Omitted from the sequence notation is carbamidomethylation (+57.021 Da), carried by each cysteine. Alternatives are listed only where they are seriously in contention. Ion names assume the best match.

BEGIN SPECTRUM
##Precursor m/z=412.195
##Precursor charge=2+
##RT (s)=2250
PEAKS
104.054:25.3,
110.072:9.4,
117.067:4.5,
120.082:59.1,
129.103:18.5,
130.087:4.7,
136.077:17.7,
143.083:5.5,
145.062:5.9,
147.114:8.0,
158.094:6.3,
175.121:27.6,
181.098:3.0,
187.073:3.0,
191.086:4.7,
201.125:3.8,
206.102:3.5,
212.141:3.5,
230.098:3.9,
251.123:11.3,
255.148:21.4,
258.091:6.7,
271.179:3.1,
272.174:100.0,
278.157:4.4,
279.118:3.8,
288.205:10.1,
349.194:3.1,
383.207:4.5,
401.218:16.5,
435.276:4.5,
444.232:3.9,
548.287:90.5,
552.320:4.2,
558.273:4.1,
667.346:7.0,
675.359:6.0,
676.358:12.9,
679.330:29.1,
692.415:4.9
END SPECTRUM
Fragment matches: 104.054 is imm M, 117.067 is a2, 120.082 is imm F, 145.062 is b2, 158.094 is y1-NH3, 175.121 is y1, 251.123 is int. MF-CO, 255.148 is y2-NH3, 258.091 is b3-H2O, 272.174 is y2, 279.118 is int. MF, 383.207 is y3-H2O, 401.218 is y3, 548.287 is y4, 679.330 is y5
Best candidate: GSMFEPR
Estimated confidence: 99%
Modifications: none; Calculated monoisotopic mass: 822.3694 Da; Matched intensity: 72%; Backbone bonds with an ion: 5 of 6; Residues whose order the peaks leave open: G1-S2

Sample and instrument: The protease here was trypsin. The spectra come from Orbitrap Fusion Lumos, and fragmentation was by HCD.